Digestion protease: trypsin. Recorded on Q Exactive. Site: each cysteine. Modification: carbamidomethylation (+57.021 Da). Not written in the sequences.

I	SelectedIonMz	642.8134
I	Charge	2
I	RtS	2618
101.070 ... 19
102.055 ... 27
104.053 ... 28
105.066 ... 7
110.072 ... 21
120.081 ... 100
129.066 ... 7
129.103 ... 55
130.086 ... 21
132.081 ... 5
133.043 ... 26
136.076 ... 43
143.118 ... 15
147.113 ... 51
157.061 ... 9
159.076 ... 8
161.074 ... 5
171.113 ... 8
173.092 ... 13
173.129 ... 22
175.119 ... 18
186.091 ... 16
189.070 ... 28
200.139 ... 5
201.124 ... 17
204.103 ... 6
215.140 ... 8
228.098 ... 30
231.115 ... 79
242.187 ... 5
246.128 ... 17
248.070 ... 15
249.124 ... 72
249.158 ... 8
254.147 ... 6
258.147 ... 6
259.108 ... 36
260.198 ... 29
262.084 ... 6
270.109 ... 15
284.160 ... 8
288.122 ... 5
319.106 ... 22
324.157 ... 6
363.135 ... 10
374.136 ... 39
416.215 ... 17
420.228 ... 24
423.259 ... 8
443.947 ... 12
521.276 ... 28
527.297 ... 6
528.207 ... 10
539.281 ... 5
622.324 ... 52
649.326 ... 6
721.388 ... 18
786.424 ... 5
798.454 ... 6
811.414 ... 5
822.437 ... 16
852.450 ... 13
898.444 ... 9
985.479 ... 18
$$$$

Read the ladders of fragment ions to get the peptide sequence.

The precursor, m/z 642.8134 with charge state 2+, has neutral mass 1283.612 Da.

y ions: C-terminus first, starting mass water plus a proton (19.018):
y1 147.113: +128.095 = K
y2 260.198: +113.085 = L/I
y3 420.228: +160.030 = C(+57.02)
y4 521.276: +101.048 = T
y5 622.324: +101.048 = T
y6 721.388: +99.064 = V
y7 822.437: +101.049 = T
From the final y ion to the whole peptide (MH+): 462.18 = residues not identified by this step

That gives {462.18}TVTTCLK; these steps do not settle the rest. Leu and Ile weigh the same, so both are written L.

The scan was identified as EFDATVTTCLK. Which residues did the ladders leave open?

EFDA accounts for the 462.18 gap (calc. 462.175).
Peptide mass: 1283.607 Da (calculated).

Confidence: confident, 99%
Annotation: 120.081 -> immonium F | 249.124 -> a2 | 129.103 -> y1-H2O | 622.324 -> y5 | 147.113 -> y1 | 374.136 -> b3-H2O | 259.108 -> b2-H2O | 260.198 -> y2 | 521.276 -> y4 | 102.055 -> a1 | 133.043 -> immonium C(cam) | 420.228 -> y3 | 173.129 -> internal-TV-CO | 130.086 -> y1-NH3 | 721.388 -> y6 | 201.124 -> internal-TV | 822.437 -> y7 | 270.109 -> internal-DAT-H2O | 173.092 -> internal-AT | 363.135 -> internal-TTC | 262.084 -> internal-TC | 242.187 -> y2-H2O | 288.122 -> internal-DAT